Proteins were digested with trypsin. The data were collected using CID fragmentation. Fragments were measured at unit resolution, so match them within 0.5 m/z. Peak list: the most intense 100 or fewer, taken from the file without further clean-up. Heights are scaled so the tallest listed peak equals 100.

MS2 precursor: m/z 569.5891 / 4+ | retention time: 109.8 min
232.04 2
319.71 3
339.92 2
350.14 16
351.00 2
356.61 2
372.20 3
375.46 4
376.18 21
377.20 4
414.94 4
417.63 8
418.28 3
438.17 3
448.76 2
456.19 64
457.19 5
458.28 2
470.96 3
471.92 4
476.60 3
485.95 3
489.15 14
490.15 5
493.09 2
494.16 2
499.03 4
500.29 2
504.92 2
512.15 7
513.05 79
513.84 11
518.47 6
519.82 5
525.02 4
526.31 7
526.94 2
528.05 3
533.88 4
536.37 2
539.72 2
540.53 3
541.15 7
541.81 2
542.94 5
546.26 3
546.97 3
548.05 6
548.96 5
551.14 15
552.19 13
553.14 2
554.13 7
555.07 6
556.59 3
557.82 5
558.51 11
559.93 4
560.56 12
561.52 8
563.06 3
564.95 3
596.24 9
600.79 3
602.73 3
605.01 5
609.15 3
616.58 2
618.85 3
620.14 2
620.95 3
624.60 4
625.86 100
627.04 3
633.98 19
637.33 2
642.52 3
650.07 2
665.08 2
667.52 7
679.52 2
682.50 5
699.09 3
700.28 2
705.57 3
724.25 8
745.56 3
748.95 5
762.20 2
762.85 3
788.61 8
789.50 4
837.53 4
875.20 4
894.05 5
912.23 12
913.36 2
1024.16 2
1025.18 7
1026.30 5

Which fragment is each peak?
376.18 y1, 489.15 y2, 350.14 y4^2, 625.86 y9^2, 912.23 b5, 513.05 b6^2, 788.61 b11^2, 377.20 y1 M+1, 490.15 y2 M+1, 913.36 b5 M+1

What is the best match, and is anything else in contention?
[+229.1629]-DFEQYLPLVIEPLIK[+229.1629] (secure)

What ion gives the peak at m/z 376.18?
Ion y1 is the peak at m/z 376.18: the last residue (K), charge 1+.

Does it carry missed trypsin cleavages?
None were missed.